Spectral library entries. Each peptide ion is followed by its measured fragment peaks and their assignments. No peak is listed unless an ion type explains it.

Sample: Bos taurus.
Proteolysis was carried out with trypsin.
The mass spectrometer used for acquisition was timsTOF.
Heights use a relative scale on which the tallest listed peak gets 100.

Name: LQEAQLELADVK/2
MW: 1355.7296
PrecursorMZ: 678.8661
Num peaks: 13
242.145 14 b2
354.157 16 b3-17
371.189 23 b3
545.329 30 y5
570.281 20 b5
622.320 16 y11^2+
670.360 39 prec-17^2+
674.370 75 y6
787.449 75 y7
915.507 100 y8
986.541 88 y9
1115.582 70 y10
1226.619 44 y11-17
Match probability: 0.99

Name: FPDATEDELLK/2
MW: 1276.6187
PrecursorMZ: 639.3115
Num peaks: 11
284.123 5 internal-PDA
360.152 6 b3
502.321 4 y4
514.229 6 b5-18
746.385 21 y6
847.440 24 y7
918.473 21 y8
1015.486 4 y9-18
1033.487 16 y9
1130.551 100 y10
1277.614 56 prec
Match probability: 0.99